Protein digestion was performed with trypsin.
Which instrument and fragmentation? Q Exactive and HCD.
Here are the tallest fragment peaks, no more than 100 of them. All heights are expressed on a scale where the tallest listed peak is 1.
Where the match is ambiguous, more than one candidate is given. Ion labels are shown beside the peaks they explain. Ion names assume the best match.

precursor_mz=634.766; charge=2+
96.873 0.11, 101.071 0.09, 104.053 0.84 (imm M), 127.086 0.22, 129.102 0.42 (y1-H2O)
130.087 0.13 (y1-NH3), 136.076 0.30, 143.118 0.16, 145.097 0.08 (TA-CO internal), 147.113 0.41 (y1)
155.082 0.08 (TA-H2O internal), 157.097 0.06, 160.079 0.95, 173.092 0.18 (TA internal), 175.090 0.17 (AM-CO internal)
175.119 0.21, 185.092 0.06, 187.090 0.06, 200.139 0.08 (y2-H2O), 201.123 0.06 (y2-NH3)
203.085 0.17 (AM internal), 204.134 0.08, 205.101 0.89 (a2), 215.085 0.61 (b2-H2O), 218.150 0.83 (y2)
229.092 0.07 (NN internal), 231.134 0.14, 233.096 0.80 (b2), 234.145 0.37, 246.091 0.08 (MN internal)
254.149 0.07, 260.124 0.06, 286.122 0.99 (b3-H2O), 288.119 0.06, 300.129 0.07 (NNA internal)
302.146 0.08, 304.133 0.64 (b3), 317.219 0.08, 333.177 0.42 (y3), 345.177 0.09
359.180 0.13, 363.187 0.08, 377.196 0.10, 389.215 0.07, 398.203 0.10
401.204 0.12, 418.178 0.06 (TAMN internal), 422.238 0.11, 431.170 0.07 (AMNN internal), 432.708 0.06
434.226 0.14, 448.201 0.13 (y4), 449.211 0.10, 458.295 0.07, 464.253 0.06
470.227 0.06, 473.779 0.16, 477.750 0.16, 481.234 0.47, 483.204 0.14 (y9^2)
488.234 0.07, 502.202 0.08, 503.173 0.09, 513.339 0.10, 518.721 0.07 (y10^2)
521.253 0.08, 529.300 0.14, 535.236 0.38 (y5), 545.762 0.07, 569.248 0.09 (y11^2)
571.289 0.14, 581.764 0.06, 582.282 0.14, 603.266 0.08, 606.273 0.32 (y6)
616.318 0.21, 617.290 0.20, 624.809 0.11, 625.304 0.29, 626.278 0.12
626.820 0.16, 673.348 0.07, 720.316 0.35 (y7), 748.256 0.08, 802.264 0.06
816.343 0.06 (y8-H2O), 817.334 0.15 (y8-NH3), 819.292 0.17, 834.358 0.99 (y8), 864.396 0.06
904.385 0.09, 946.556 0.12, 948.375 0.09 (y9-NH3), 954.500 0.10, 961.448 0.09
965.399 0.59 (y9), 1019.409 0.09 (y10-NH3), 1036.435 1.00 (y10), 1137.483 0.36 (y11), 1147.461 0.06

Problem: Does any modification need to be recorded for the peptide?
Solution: Yes, deamidation on N10.

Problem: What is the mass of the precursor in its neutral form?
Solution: 1267.517 Da = 2 × (m/z − 1.00728).

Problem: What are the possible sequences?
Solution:
#1 MTAMNNASDN(deam)AK [99%]

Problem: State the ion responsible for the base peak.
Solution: At m/z 1036.435: y10, corresponding to the last 10 residues (AMNNASDNAK), charge 1+.

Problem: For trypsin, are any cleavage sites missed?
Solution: Zero.

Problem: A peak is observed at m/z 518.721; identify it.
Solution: What appears at m/z 518.721 is y10^2, namely the last 10 residues (AMNNASDNAK), charge 2+.

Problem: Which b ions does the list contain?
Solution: b2 and b3.